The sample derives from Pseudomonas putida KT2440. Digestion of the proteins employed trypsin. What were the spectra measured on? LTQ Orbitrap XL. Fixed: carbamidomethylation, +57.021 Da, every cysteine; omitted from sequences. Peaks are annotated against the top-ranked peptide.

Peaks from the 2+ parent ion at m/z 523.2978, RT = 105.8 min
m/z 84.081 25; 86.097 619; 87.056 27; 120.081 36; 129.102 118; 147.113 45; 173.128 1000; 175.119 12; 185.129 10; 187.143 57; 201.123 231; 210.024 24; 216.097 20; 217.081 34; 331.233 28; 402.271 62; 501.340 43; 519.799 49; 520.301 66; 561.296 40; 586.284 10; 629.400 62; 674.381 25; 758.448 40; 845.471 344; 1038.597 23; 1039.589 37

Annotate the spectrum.
84.081: imm K-NH3, 86.097: imm L/I, 129.102: y1-H2O, 147.113: y1, 173.128: a2, 185.129: int. AL, 201.123: b2, 217.081: int. SE, 331.233: y3, 402.271: y4, 501.340: y5, 629.400: y6, 758.448: y7, 845.471: y8

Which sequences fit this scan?
SLSEQVAALK
Confidence: 0.99